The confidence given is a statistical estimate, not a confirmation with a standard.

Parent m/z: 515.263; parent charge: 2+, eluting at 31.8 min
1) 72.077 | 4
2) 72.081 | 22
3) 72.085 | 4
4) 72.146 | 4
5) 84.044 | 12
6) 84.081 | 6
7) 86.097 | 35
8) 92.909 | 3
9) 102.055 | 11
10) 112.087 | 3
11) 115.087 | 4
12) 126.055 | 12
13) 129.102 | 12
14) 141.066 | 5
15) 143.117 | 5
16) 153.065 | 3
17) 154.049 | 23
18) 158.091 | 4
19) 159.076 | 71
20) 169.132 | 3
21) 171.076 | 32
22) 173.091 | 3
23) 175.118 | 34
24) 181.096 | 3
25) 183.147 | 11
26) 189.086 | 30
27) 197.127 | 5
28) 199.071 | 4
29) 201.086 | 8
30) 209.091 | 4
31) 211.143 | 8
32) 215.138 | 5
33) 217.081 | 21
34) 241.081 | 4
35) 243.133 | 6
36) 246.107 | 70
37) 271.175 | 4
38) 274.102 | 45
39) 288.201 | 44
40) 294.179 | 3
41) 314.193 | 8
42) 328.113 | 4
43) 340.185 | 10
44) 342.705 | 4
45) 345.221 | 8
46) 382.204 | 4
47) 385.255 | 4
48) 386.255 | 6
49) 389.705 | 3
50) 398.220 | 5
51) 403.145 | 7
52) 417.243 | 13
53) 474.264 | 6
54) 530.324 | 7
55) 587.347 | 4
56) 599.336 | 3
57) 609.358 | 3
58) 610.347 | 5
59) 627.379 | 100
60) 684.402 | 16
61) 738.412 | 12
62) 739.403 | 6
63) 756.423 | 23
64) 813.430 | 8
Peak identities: 175.118: y1 | 288.201: y2 | 417.243: y3 | 474.264: y4 | 587.347: y5 | 294.179: y5^2 | 684.402: y6 | 342.705: y6^2 | 217.081: b2 | 158.091: y1-NH3 | 271.175: y2-NH3 | 398.220: y7-H2O^2 | 199.071: b2-H2O | 328.113: b3-H2O | 189.086: a2 | 340.185: internal EPL | 84.044: imm(E-H2O) | 86.097: imm(L/I) | 102.055: imm(E) | 112.087: imm(R-NH3)
Sequence: TDEPLGEIR
Confidence: 0.99
Not ruled out: nothing close
Modifications: none; Elemental formula: C43H72N12O17; Matched intensity: 31%; Bond coverage: 7 of 8; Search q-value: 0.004; Species: Nitrospira moscoviensis; Termini: one end was not made by the enzyme; Order not shown by the fragments: T1-D2

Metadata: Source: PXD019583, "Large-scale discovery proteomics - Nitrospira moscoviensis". Sample origin: Nitrospira moscoviensis. Sample details: run type: fraction series; strain: M-1; genome: NZ_CP011801.1; material: cells; medium: NOB mineral salts medium with nitrite; setting: membrane bioreactor, steady state; extract: soluble protein fraction, high pH reversed-phase fractionated; fraction: high pH fraction 1. Protease for the digest: trypsin. Instrument used: Q Exactive.